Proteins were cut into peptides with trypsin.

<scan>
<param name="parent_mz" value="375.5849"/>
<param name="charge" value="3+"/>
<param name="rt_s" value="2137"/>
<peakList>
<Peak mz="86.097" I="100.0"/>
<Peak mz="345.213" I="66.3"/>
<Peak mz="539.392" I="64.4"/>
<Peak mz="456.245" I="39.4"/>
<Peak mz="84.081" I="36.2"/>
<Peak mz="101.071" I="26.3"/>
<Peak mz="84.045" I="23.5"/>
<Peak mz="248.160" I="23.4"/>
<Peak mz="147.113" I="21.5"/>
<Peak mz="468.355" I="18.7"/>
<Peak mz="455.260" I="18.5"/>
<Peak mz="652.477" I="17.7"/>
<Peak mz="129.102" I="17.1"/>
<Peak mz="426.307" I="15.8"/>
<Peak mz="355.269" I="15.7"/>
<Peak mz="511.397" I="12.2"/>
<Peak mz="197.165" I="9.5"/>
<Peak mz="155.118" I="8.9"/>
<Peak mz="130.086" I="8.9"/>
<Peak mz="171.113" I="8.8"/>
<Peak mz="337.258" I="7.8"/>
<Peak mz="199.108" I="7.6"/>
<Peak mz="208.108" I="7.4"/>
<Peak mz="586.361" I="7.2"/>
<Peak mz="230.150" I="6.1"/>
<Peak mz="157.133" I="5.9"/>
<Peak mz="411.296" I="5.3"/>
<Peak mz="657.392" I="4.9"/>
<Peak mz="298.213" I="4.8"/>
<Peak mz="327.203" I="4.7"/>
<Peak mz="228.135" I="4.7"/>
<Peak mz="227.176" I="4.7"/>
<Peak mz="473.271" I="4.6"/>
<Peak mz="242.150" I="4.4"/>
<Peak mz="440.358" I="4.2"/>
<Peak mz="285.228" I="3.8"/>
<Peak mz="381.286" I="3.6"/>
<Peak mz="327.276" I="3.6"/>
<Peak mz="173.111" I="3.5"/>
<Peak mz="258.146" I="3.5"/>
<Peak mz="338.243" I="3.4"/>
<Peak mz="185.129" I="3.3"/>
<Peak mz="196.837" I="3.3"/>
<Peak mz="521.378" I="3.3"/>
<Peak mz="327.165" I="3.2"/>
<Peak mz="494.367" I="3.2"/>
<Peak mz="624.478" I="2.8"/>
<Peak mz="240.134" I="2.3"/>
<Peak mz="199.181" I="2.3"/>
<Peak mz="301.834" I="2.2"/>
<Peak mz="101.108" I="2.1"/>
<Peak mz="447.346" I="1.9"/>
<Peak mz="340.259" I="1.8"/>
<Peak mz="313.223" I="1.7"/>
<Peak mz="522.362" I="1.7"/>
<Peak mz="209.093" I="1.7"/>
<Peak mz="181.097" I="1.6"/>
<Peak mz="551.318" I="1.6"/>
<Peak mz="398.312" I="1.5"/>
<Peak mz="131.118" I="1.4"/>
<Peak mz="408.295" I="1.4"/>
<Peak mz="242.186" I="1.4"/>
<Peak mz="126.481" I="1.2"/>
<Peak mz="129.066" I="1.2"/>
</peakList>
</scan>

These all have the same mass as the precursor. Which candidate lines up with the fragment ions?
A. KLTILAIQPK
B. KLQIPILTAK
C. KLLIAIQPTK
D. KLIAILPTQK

(C)
The counts of b and y ions that match are 2 for A, 2 for B, 12 for C and 8 for D.

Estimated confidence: very high, 99%
Interpreted peaks: y1 = 147.113; y2 = 248.160; y3 = 345.213; y3^2 = 173.111; y4 = 473.271; y5 = 586.361; y6 = 657.392; b2 = 242.186; b3 = 355.269; b4 = 468.355; b5 = 539.392; b6 = 652.477; y1-18 = 129.102; y1-17 = 130.086; y2-18 = 230.150; y3-18 = 327.203; y4-18 = 455.260; y4-17 = 456.245; y4-18^2 = 228.135; b3-18 = 337.258; b3-17 = 338.243; b5-18 = 521.378; b5-17 = 522.362; a1 = 101.108; a3 = 327.276; a4 = 440.358; a5 = 511.397; a6 = 624.478; int(IA-28) = 157.133; int(PT-28) = 171.113; int(PT-18) = 181.097; int(IA) = 185.129; int(PT) = 199.108; int(LL-28) = 199.181; int(LL) = 227.176; int(IQ) = 242.150; int(LIA) = 298.213; int(QPT) = 327.165; int(LLI) = 340.259; int(LLIA) = 411.296; imm(Q-17) = 84.045; imm(K-17) = 84.081; imm(L/I) = 86.097; imm(Q) = 101.071